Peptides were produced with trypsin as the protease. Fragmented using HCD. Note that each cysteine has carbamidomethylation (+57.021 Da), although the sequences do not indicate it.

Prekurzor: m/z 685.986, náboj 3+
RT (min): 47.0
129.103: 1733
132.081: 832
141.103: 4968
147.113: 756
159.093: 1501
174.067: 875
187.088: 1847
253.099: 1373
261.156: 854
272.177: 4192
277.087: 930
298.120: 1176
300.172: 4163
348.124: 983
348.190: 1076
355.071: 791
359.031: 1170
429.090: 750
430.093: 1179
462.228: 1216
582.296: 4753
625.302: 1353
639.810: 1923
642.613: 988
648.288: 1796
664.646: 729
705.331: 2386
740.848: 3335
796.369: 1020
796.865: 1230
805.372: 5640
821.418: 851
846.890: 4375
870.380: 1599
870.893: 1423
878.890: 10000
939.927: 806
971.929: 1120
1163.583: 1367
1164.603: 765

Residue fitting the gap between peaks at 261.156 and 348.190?
A difference of 87.034 is observed; it matches serine (S), residue mass 87.032.

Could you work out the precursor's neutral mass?
By the relation M = (m/z − 1.00728) × 3, M is 2054.936 Da.

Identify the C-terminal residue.
Residue: lysine (K).

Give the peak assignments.
129.103 [y1-H2O], 147.113 [y1], 159.093 [immonium W], 261.156 [y2], 272.177 [a2], 277.087 [int(M(+15.99)E)], 300.172 [b2], 348.124 [int(M(+15.99)EA)], 348.190 [y3], 462.228 [y4], 582.296 [y10++], 625.302 [y5], 639.810 [y11++], 648.288 [y16+++], 664.646 [precursor-CH4SO+++], 705.331 [y12++], 740.848 [y13++], 796.369 [y14-H2O++], 796.865 [y14-NH3++], 805.372 [y14++], 821.418 [y7], 846.890 [y15-CH4SO++], 870.380 [y15-NH3++], 878.890 [y15++], 939.927 [y16-CH4SO++], 971.929 [y16++], 1163.583 [y10]

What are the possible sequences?
LWM(+15.99)EAMDGREPVYNSNK (prob. 99%)